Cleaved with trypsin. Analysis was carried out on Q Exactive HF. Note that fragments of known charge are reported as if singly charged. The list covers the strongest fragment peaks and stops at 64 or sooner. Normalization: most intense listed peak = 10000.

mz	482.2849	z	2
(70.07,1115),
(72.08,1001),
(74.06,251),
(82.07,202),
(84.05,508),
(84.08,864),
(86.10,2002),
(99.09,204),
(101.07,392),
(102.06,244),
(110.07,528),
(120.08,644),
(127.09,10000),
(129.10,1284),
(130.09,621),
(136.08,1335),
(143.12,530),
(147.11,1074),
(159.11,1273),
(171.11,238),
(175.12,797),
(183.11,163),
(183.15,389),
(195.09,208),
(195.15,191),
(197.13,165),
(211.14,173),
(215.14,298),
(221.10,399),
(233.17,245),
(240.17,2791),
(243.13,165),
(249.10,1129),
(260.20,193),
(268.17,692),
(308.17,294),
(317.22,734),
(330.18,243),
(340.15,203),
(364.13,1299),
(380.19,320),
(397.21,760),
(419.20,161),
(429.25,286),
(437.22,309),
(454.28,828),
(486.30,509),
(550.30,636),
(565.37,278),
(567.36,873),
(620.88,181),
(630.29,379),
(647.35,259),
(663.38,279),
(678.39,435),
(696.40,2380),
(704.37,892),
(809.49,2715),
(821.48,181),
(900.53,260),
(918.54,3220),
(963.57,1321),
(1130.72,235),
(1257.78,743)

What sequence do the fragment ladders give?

Since the precursor at m/z 482.2849 has charge 2+, its neutral mass is 962.555 Da.

y series, read from the C-terminus, beginning at water plus a proton (19.018):
y1 147.11: +128.09 = K
y2 260.20: +113.09 = L/I
y3 317.22: +57.02 = G
y4 454.28: +137.06 = H
y5 567.36: +113.08 = L/I
y6 696.40: +129.04 = E
y7 809.49: +113.09 = L/I
Last y ion to whole peptide (MH+): 154.07 = P with the terminal +57.02

Starting from a proton (1.007), the b series reads from the N-terminus:
b? 268.17: +267.16 = a gap, left open
b? 397.21: +129.04 = E
b? 647.35: +250.14 = a gap that fits H + L/I (order open)
b? 704.37: +57.02 = G
Remaining mass between the last b ion and MH+ - H2O: 241.18 = a gap that fits K + L/I (order open)

The matched peptide reads (cam)-PLELHGLK and has a calculated mass of 962.555 Da. Caveat: nothing in these steps tells L from I.

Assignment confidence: 85%
Assigned peaks: imm(P) = 70.07, imm(E-H2O) = 84.05, imm(K-NH3) = 84.08, imm(L/I) = 86.10, imm(E) = 102.06, imm(H) = 110.07, a(1)+ = 127.09, y(1)-H2O+ = 129.10, y(1)-NH3+ = 130.09, int(GL-CO) = 143.12, y(1)+ = 147.11, int(GL) = 171.11, int(HG) = 195.09, int(LE-CO) = 215.14, a(2)+ = 240.17, int(LE) = 243.13, y(2)+ = 260.20, b(2)+ = 268.17, int(LHG) = 308.17, y(3)+ = 317.22, int(ELH) = 380.19, b(3)+ = 397.21, int(ELHG) = 437.22, y(4)+ = 454.28, y(5)+ = 567.36, b(5)+ = 647.35, y(6)-H2O+ = 678.39, y(6)+ = 696.40, b(6)+ = 704.37, y(7)+ = 809.49, precursor+ = 963.57